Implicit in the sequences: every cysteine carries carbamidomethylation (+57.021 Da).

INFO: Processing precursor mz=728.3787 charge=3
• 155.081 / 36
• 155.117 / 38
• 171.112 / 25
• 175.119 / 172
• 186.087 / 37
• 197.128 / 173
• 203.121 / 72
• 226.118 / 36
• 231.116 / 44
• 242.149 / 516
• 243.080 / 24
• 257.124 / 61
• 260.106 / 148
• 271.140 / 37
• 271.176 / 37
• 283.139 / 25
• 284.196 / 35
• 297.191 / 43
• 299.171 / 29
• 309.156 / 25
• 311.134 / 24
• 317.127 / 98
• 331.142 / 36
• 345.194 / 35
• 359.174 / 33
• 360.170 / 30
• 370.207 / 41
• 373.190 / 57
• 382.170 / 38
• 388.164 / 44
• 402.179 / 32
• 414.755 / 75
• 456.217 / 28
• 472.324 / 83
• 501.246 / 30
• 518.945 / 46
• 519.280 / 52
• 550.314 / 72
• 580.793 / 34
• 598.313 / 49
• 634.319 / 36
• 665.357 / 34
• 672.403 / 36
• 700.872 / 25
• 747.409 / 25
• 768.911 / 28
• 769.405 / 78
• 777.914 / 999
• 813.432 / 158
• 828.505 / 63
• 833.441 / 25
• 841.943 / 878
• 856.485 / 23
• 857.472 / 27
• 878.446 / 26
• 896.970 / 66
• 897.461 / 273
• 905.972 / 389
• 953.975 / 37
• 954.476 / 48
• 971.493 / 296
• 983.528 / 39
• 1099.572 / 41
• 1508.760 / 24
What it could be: {"AAVMQGAPGATEVGDRAEAILR": "confident"}
Modifications: none | Calculated mass: 2182.1165 Da | Error: -1.0 ppm | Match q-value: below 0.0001 | Protein match: UDP-N-acetylmuramoyl-L-alanyl-D-glutamate--2,6-diaminopimelate ligase (murE, Q5LU76) | Residues: 423-444 | Order not shown by the fragments: A1-V3, P8-G9, T11-E12, V13-D15, A17-E18, A19-L21
Annotated peaks: y1 +R 175.119, y4 +AIL 472.324, y6 +AE 672.403, y7 +R 828.505, y7^2 414.755, y10^2 +VGD 550.314, y12^2 +TE 665.357, y13^2 +A 700.872, y15^2 +PG 777.914, y16^2 +A 813.432, y17^2 +G 841.943, y18^2 +Q 905.972, y19^2 +M 971.493, b3 +AAV 242.149, b4 +M 373.190, b5 +Q 501.246, y2-17 271.176, y9-17 983.528, y15-18^2 768.911, y15-17^2 769.405, y18-18^2 896.970, y18-17^2 897.461, a4 345.194, PG internal 155.081, AV internal 171.112, QG internal 186.087, VM-28 internal 203.121, GAP internal 226.118, VM internal 231.116, QGA internal 257.124, MQ internal 260.106, GAPG internal 283.139, MQG internal 317.127, VMQ internal 359.174, MQGA internal 388.164

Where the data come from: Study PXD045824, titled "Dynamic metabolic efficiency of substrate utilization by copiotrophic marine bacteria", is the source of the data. Organisms in this study: Alteromonas macleodii and Ruegeria pomeroyi DSS-3. Conditions of this sample: strain: DSS-3; material: cells; medium: acetate. The sample was digested using trypsin. The experiment used Orbitrap Fusion as its mass spectrometer.